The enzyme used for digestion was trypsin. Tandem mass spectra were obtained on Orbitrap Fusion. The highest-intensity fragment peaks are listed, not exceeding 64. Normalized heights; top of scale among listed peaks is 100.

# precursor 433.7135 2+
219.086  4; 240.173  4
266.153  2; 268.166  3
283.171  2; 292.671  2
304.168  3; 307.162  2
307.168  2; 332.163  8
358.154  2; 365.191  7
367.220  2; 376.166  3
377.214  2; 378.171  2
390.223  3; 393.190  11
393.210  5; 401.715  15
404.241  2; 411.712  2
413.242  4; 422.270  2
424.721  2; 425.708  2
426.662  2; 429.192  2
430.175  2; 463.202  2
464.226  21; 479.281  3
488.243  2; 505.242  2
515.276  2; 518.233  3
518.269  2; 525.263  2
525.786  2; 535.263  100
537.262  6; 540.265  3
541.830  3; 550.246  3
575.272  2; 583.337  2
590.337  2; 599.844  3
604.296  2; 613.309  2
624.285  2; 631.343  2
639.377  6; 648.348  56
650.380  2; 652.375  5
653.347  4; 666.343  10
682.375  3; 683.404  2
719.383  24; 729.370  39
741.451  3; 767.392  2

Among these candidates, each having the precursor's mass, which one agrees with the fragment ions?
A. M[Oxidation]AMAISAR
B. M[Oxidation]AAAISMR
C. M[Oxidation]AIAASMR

Answer: C, M[Oxidation]AIAASMR. Matches among the b and y ions: 2 for A, 3 for B and 6 for C.

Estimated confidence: 0.99
Peaks accounted for: 393.190 y(3) +SMR; 464.226 y(4) +A; 535.263 y(5) +A; 648.348 y(6) +I; 719.383 y(7) +A; 332.163 b(3) +M[Oxidation]AI; 376.166 y(3)-NH3; 518.233 y(5)-NH3; 268.166 b(3)-CH4SO; 304.168 a(3); 401.715 precursor-CH4SO++